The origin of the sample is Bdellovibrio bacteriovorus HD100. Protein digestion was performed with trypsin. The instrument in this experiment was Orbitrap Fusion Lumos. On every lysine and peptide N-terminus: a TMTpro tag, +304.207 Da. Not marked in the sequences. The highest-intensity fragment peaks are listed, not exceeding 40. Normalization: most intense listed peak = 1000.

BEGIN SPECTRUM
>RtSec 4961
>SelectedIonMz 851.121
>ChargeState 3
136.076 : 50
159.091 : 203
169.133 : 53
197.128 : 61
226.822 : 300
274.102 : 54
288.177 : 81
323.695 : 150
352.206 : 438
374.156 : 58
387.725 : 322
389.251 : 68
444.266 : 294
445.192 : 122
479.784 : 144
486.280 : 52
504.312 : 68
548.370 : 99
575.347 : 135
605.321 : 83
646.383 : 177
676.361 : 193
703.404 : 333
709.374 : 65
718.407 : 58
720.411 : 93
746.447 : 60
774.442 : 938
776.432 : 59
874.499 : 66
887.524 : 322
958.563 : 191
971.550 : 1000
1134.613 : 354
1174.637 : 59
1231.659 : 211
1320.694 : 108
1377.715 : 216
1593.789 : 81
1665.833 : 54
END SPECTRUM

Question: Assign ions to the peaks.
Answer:
y3	389.251
y5	605.321
y6	676.361
y8	874.499
y9	971.550
y9 2+	486.280
y10	1134.613
y11	1320.694
y12	1377.715
y14	1593.789
b2	504.312
b3	575.347
b4	646.383
b5	703.404
b6	774.442
b7	887.524
b8	958.563
b10	1174.637
b11	1231.659
a6	746.447
internal PV-CO	169.133
internal PV	197.128
internal SEG	274.102
Y immonium	136.076
W immonium	159.091

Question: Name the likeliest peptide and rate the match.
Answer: AQAAGAIASEGWYPVVASETIR
Probability correct: 99%

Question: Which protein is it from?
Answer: Thioesterase (Bd0666, Q6MQ21), residues 63 to 84.

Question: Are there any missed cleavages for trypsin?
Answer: None present.

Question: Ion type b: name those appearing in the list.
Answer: b2, b3, b4, b5, b6, b7, b8, b10 and b11.